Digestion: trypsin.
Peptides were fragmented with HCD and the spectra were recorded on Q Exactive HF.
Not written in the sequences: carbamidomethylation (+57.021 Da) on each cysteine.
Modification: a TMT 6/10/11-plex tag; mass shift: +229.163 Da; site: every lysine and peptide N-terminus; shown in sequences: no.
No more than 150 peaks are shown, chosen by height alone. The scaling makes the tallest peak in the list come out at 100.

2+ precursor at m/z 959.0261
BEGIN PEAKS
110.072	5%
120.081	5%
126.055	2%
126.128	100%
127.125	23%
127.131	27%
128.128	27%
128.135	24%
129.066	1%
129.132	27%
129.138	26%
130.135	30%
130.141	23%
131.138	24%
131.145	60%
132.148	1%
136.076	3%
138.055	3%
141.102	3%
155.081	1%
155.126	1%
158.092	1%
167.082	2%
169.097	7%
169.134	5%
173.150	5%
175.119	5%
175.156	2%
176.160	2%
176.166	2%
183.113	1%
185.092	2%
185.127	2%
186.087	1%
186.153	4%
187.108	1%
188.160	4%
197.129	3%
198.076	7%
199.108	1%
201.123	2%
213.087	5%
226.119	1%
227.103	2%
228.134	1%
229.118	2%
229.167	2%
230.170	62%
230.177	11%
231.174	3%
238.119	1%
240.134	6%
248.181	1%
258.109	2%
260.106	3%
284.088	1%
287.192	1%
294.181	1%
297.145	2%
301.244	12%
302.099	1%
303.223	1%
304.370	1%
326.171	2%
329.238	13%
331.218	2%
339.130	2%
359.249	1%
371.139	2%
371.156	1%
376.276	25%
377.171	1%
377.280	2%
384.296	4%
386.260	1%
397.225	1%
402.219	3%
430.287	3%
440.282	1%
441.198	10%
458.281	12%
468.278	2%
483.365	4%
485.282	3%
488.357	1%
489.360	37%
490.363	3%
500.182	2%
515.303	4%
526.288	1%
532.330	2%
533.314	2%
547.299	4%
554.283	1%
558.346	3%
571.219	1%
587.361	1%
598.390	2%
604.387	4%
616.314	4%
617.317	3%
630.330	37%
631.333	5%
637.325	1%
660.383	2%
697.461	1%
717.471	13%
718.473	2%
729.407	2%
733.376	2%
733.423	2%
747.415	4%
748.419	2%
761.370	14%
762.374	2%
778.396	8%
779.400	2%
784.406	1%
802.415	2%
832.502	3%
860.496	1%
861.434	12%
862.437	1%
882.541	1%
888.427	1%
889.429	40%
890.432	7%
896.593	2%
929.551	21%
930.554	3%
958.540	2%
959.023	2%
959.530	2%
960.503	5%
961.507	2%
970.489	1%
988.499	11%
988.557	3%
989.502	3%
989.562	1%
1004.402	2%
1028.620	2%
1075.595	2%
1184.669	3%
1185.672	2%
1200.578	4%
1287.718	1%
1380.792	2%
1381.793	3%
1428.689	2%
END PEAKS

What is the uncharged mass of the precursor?
With 1.00728 as the proton mass, (m/z − 1.00728) × 2 = 1916.038 Da.

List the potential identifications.
VEGDMQVPDLDIK, confident, 99%

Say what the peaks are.
126.128 [reporter], 127.125 [reporter], 127.131 [reporter], 128.128 [reporter], 128.135 [reporter], 129.132 [reporter], 129.138 [reporter], 130.135 [reporter], 130.141 [reporter], 131.138 [reporter], 131.145 [reporter], 132.148 [reporter M+1], 169.134 [int. VP-CO], 185.092 [int. PD-CO], 197.129 [int. VP], 201.123 [int. DL-CO], 213.087 [int. PD], 228.134 [int. QV], 229.118 [int. DL], 230.170 [intact tag], 231.174 [intact tag M+1], 260.106 [int. MQ], 284.088 [int. EGD-H2O], 301.244 [a1], 302.099 [int. EGD], 326.171 [int. PDL], 329.238 [b1], 359.249 [y1-NH3], 376.276 [y1], 377.280 [y1 M+1], 430.287 [a2], 441.198 [int. PDLD], 458.281 [b2], 489.360 [y2], 490.363 [y2 M+1], 515.303 [b3], 554.283 [int. PDLDI], 587.361 [y3-NH3], 604.387 [y3], 630.330 [b4], 631.333 [b4 M+1], 717.471 [y4], 718.473 [y4 M+1], 733.376 [a5], 761.370 [b5], 762.374 [b5 M+1], 832.502 [y5], 861.434 [a6], 862.437 [a6 M+1], 889.429 [b6], 890.432 [b6 M+1], 929.551 [y6], 930.554 [y6 M+1], 959.023 [precursor 2+], 959.530 [precursor 2+ M+1], 960.503 [a7], 961.507 [a7 M+1], 970.489 [b7-H2O], 988.499 [b7], 989.502 [b7 M+1], 1028.620 [y7], 1200.578 [b9], 1287.718 [y9], 1428.689 [b11]

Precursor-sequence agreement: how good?
By calculation the m/z is 959.0238, which means an error of +2.4 ppm.

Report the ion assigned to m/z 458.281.
The identity of the m/z 458.281 peak is b2: the first 2 residues (VE), charge 1+.

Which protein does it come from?
Neuroblast differentiation-associated protein AHNAK (AHNAK, Q09666), residues 3898 to 3910.